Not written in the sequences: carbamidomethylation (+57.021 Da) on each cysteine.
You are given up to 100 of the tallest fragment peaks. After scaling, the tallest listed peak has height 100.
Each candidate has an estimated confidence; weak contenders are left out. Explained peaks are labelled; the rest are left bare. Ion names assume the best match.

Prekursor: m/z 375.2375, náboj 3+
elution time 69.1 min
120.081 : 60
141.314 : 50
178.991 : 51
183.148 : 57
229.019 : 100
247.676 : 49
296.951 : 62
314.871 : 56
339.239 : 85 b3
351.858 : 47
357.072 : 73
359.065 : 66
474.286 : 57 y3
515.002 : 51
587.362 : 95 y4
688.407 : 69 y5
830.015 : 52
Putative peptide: KPIPTIRWL, very strong, 99%
Modified residues: none | Calculated monoisotopic mass: 1122.6913 Da | Error: -0.6 ppm | Matched intensity: 28% | Backbone bonds with an ion: 4 of 8 | Taxon: Homo sapiens | Measured neutral mass: 1122.691 Da

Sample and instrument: Taxonomy: Homo sapiens. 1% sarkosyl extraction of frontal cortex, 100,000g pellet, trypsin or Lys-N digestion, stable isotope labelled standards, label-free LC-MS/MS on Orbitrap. Conditions of this sample: material: frontal cortex; clinical group: Alzheimer's disease. The proteins underwent Lys-N digestion. The instrument in this experiment was Orbitrap Eclipse; ions were fragmented by HCD.